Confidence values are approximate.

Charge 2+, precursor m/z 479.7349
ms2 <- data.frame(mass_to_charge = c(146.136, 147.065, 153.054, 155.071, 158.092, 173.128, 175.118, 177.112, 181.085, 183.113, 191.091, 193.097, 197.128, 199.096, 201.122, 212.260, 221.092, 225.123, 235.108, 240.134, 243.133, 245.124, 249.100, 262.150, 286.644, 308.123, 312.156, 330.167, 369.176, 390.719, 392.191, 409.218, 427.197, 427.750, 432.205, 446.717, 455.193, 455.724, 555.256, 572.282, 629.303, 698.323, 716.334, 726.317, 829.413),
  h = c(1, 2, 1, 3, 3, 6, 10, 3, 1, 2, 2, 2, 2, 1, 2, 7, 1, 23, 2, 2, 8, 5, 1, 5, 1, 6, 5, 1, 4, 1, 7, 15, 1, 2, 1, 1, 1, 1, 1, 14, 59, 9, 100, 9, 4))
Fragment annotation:
| m/z | ion |
|---|---|
| 175.118 | y1 +R |
| 262.150 | y2 +S |
| 409.218 | y3 +F |
| 572.282 | y4 +Y |
| 286.644 | y4++ |
| 629.303 | y5 +G |
| 716.334 | y6 +S |
| 829.413 | y7 +L |
| 243.133 | b2 +[Acetyl]-SL |
| 330.167 | b3 +S |
| 158.092 | y1-NH3 |
| 245.124 | y2-NH3 |
| 392.191 | y3-NH3 |
| 555.256 | y4-NH3 |
| 698.323 | y6-H2O |
| 225.123 | b2-H2O |
| 312.156 | b3-H2O |
| 369.176 | b4-H2O |
| 173.128 | int(LS-CO) |
| 183.113 | int(LS-H2O) |
| 193.097 | int(GY-CO) |
| 201.122 | int(LS) |
| 221.092 | int(GY) |
| 235.108 | int(FS) |
| 308.123 | int(SGY) |
| 455.193 | int(SGYF) |
Sequence: [Acetyl]-SLSGYFSR
Estimated confidence: 0.99
PTMs: acetylation on the N-terminus
Molecular formula: C43H63N11O14
Calculated mass: 957.4556 Da
Precursor error: -0.4 ppm
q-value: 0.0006
Protein match: NADH dehydrogenase [ubiquinone] 1 alpha subcomplex subunit 12 (CHLRE_11g467767v5, Q6UP31)
Protein's organism: Chlamydomonas reinhardtii
Precursor neutral mass: 957.455 Da
Stretches of unproven order: none

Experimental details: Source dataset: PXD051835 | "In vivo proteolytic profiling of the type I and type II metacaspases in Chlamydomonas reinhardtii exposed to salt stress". Sampled organism(s): Chlamydomonas reinhardtii. The proteins had been digested by trypsin. Run on Q Exactive HF.